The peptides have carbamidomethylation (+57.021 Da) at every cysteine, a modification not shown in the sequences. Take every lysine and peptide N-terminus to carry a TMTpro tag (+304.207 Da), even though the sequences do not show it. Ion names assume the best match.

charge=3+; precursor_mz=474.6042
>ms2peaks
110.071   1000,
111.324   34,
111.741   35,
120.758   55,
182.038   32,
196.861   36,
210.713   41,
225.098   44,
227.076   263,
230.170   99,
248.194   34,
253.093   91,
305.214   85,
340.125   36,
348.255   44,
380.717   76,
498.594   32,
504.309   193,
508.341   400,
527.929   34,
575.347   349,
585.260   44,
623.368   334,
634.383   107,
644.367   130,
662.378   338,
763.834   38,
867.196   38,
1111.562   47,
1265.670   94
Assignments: 110.071 immonium H, 225.098 internal SH, 253.093 internal HD, 305.214 whole tag, 340.125 internal SHD, 380.717 y4 2+, 504.309 b3, 508.341 y2, 575.347 b4, 623.368 y3, 634.383 a5, 644.367 b5-H2O, 662.378 b5
First choice: GAAASHDGK
Reliability: 0.99
Modified residues: only the fixed ones
Precursor mass error: -0.8 ppm
Share of listed intensity explained: 76%
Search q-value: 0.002

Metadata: The protease used was trypsin. Note that the instrument was Orbitrap Exploris 480. Note that fragments of known charge are reported as if singly charged.